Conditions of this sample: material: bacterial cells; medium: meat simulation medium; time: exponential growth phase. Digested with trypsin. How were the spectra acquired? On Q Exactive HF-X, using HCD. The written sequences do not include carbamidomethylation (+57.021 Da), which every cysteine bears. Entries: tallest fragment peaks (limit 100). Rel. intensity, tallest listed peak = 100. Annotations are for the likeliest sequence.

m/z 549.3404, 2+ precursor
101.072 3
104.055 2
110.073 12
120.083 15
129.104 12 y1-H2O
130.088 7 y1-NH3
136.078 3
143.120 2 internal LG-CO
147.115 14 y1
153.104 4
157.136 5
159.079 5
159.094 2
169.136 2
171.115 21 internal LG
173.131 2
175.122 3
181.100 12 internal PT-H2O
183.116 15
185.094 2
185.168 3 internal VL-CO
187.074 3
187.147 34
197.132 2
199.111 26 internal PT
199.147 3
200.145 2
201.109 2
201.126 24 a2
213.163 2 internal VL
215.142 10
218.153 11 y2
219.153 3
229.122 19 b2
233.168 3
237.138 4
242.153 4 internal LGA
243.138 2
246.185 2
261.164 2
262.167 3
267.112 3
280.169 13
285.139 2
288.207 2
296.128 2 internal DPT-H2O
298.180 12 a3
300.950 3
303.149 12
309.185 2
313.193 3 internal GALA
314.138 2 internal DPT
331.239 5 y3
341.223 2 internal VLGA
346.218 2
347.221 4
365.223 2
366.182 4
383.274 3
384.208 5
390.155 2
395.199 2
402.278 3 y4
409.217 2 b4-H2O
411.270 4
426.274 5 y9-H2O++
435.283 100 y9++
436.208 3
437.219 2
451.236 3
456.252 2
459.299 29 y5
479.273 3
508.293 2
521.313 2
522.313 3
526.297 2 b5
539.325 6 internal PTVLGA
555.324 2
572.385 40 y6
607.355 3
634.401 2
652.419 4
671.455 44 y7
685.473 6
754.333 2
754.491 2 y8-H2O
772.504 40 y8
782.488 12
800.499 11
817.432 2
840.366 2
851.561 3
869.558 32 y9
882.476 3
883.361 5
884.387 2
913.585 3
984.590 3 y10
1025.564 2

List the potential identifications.
LDPTVLGALAK
Probability: 99%
Close rivals: n/a

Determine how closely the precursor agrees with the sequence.
Error in ppm: +15.5 (calculated m/z 549.3319).

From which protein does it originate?
Lipid II isoglutaminyl synthase (glutamine-hydrolyzing) subunit MurT (murT, A0A5F0MXP9, Carnobacterium divergens), residues 37 to 47.

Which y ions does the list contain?
y1, y2, y3, y4, y5, y6, y7, y8, y9 and y10.